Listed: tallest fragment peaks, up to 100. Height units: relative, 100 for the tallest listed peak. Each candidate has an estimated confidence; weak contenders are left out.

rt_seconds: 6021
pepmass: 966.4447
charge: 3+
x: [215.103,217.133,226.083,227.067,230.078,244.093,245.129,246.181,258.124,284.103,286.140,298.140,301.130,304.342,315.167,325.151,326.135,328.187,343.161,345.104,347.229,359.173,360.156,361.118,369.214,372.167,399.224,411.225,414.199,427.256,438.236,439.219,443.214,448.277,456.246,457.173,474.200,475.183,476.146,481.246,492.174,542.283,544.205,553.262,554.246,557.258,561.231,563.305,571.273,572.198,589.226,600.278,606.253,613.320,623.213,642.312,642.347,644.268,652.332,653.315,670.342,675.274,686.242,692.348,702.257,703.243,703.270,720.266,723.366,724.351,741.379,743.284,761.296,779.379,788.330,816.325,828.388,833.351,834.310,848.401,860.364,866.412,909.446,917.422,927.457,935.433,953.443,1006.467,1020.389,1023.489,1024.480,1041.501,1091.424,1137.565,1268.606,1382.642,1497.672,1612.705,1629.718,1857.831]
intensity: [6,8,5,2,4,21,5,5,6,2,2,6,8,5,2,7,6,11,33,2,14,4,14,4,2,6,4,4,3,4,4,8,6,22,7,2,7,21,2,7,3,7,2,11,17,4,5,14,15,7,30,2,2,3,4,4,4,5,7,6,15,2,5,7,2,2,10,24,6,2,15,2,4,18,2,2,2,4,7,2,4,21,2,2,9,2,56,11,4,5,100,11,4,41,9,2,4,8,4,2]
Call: QDVLDVAWNPFDDNMIASSSEDTTVK (0.99)
PTMs: none; Theoretical neutral mass: 2896.3073 Da; Measured neutral mass: 2896.312 Da
Peak labels:
| m/z | ion |
|---|---|
| 246.18 | y2 +VK |
| 347.23 | y3 +T |
| 448.28 | y4 +T |
| 563.31 | y5 +D |
| 692.35 | y6 +E |
| 779.38 | y7 +S |
| 866.41 | y8 +S |
| 953.44 | y9 +S |
| 1024.48 | y10 +A |
| 1137.57 | y11 +I |
| 1268.61 | y12 +M |
| 1382.64 | y13 +N |
| 1497.67 | y14 +D |
| 1612.71 | y15 +D |
| 244.09 | b2 +QD |
| 343.16 | b3 +V |
| 456.25 | b4 +L |
| 571.27 | b5 +D |
| 670.34 | b6 +V |
| 741.38 | b7 +A |
| 927.46 | b8 +W |
| 1041.50 | b9 +N |
| 1629.72 | b14 |
| 848.40 | y8-H2O |
| 935.43 | y9-H2O |
| 1006.47 | y10-H2O |
| 226.08 | b2-H2O |
| 227.07 | b2-NH3 |
| 325.15 | b3-H2O |
| 326.14 | b3-NH3 |
| 438.24 | b4-H2O |
| 439.22 | b4-NH3 |
| 553.26 | b5-H2O |
| 554.25 | b5-NH3 |
| 652.33 | b6-H2O |
| 653.32 | b6-NH3 |
| 723.37 | b7-H2O |
| 724.35 | b7-NH3 |
| 909.45 | b8-H2O |
| 1023.49 | b9-H2O |
| 315.17 | a3 |
| 642.35 | a6 |
| 215.10 | int DV |
| 217.13 | int PF-CO |
| 230.08 | int DN |
| 245.13 | int PF |
| 258.12 | int AW |
| 286.14 | int DVA |
| 301.13 | int WN |
| 328.19 | int DVL |
| 345.10 | int DDN |
| 359.17 | int NPF |
| 360.16 | int PFD |
| 361.12 | int DNM |
| 372.17 | int AWN |
| 399.22 | int LDVA |
| 427.26 | int VLDV |
| 443.21 | int DVLD |
| 474.20 | int NPFD |
| 475.18 | int PFDD |
| 476.15 | int DDNM |
| 492.17 | int FDDN |
| 589.23 | int PFDDN |
| 720.27 | int PFDDNM |

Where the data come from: The proteins underwent trypsin digestion. Measured on Q Exactive.